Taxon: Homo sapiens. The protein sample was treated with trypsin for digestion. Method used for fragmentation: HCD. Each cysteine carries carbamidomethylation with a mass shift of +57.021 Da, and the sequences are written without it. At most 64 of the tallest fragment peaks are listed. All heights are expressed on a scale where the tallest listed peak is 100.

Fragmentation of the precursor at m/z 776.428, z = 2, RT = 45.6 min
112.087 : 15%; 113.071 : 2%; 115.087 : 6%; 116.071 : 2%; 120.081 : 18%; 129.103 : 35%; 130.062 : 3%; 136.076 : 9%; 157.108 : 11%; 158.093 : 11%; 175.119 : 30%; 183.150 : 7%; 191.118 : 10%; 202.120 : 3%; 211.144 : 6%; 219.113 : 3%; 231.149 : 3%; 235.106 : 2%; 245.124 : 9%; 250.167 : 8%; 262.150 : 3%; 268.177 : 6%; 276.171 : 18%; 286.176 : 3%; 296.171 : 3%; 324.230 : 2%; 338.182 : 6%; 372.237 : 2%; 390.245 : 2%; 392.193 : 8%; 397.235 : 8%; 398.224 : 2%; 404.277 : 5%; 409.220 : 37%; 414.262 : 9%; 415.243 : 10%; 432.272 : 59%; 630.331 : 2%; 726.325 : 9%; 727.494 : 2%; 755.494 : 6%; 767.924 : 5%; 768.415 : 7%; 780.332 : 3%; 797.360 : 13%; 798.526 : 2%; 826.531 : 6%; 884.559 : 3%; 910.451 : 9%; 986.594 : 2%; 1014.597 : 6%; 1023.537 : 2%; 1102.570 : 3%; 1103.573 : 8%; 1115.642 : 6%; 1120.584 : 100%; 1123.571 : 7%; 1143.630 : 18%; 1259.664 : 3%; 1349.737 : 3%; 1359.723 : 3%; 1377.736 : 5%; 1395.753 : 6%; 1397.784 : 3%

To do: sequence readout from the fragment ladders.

The precursor has m/z 776.428 and charge 2+, which gives a neutral mass of 1550.841 Da.

The y series is read from the C-terminus and starts from water plus a proton (19.018):
y1 175.119: +156.101 = R
y2 262.150: +87.031 = S
y3 409.220: +147.070 = F
y? 726.325: +317.105 = a gap that could be M + W
y? 797.360: +71.035 = A
y? 910.451: +113.091 = L/I
y? 1023.537: +113.086 = L/I
y? 1120.584: +97.047 = P
Step from the final y ion to the whole peptide (MH+): 431.26 = an unassigned stretch

b series from the N-terminal end, starting value H+ (1.007):
b2 276.171: +275.164 = a gap that could be F + K
b3 432.272: +156.101 = R
b? 755.494: +323.222 = an unassigned stretch
b? 826.531: +71.037 = A
b? 1014.597: +188.066 = a gap that could be G + M, or S + T
b? 1143.630: +129.033 = E
b? 1377.736: +234.106 = a gap that could be A + Y, or F + S, or H + P
What is left from the last b ion to MH+ less water: 156.10 = R

Combined: {275.164}RPLLA{188.066}EFSR. These steps give only the mass of each gap. Any L could be I.

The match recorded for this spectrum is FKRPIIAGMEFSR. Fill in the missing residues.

275.164: FK, 275.163 by calculation
188.066: GM, 188.062 by calculation
Calculated mass 1550.839 Da; observed 1550.841 Da.

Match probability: 99%
Identified fragments:
- 1120.584: y10
- 432.272: b3
- 409.220: y3
- 175.119: y1
- 1143.630: b10
- 120.081: immonium F
- 276.171: b2
- 112.087: immonium R-17
- 797.360: y7
- 158.093: y1-17
- 157.108: y1-18
- 415.243: b3-17
- 726.325: y6
- 245.124: y2-17
- 414.262: b3-18
- 910.451: y8
- 392.193: y3-17
- 183.150: internal-PI-28
- 755.494: b6
- 826.531: b7
- 1014.597: b9
- 211.144: internal-PI
- 1115.642: a10
- 404.277: a3
- 1377.736: b12
- 1359.723: b12-18
- 1102.570: y10-18
- 1259.664: y11-17
- 262.150: y2
- 1349.737: a12
- 780.332: y7-17
- 1023.537: y9
- 324.230: internal-PII
- 727.494: a6
- 235.106: internal-FS
- 986.594: a9
- 630.331: y11-17(2+)